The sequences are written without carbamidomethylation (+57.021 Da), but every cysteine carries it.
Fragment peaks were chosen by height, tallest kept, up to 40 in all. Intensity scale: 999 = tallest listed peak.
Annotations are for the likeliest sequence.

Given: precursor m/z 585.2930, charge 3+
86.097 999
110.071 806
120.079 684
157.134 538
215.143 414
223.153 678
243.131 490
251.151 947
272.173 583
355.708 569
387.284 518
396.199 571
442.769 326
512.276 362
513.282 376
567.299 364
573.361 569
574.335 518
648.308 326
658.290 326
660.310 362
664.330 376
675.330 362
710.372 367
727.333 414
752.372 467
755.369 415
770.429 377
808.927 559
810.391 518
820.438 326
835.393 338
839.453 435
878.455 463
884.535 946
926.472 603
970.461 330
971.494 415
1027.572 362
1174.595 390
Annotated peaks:
573.361,y4
355.708,y5++
839.453,y6
926.472,y7
1174.595,y9
752.372,y12++
251.151,b2
727.333,b6
810.391,b7-H2O
223.153,a2
86.097,imm. L/I
110.071,imm. H
120.079,imm. F
Suggested sequence: HLEEAFTSEHWLVR
Est. probability: 0.99
Could also be: none close
Mods: none | Elemental formula: C80H116N22O23 | Calculated monoisotopic mass: 1752.8584 Da | Precursor mass error: -0.7 ppm | Share of listed intensity explained: 41% | Bond coverage: 7 of 13 | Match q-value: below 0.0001 | Protein match: Dolichyl-diphosphooligosaccharide--protein glycosyltransferase subunit STT3B (STT3B, Q8TCJ2) | Organism: Homo sapiens | Order not fixed by the main ion series: H1-L2, E3-A5, W11-R14

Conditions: Species sampled: Homo sapiens. The sample: material: induced pluripotent stem cells; strain: 32R1-P32. The protease used was trypsin. Measurements were performed with TripleTOF 5600 as the instrument.